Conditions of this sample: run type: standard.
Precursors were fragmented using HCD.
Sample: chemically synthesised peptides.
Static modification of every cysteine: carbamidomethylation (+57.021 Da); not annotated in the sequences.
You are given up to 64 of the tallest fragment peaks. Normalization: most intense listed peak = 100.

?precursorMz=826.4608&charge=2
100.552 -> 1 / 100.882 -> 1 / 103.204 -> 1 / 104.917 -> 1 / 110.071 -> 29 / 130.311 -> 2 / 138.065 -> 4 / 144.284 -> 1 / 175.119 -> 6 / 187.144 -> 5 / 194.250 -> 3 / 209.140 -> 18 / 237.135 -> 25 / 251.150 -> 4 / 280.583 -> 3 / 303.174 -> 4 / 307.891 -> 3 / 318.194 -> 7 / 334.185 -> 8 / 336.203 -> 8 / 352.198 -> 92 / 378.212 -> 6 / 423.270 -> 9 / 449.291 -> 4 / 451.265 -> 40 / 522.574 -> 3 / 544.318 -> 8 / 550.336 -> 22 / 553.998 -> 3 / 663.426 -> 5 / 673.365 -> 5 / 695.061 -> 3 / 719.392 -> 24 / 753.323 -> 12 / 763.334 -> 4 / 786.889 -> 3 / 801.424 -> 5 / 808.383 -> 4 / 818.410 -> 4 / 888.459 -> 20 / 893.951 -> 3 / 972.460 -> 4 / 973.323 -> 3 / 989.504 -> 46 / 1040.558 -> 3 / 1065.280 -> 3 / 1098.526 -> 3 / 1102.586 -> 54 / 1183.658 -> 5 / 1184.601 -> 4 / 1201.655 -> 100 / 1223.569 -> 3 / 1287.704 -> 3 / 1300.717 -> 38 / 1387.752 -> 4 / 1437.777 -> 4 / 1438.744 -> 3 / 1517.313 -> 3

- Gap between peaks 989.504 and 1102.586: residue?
  Measured gap 113.082 versus residue mass 113.084: a match to leucine or isoleucine (L/I).

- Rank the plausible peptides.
  #1 TLHVVITSQEQLQR, almost certain, 99%

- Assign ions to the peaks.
  H immonium 110.07
y1 175.12
a2 187.14
internal-HV-CO 209.14
internal-HV 237.14
internal-LH 251.15
y2 303.17
b3-H2O 334.19
internal-HVV 336.20
b3 352.20
a4 423.27
internal-LHVV 449.29
b4 451.27
y4 544.32
b5 550.34
b6 663.43
y5 673.37
y12 2+ 719.39
y6 801.42
y7 888.46
y8-NH3 972.46
y8 989.50
y9 1102.59
y10-H2O 1183.66
y10 1201.66
y11 1300.72
y12 1437.78

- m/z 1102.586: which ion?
  m/z 1102.586 is assigned as y9, that is, the last 9 residues (ITSQEQLQR), charge 1+.

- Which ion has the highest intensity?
  Identity of m/z 1201.655: y10 - the last 10 residues (VITSQEQLQR), charge 1+.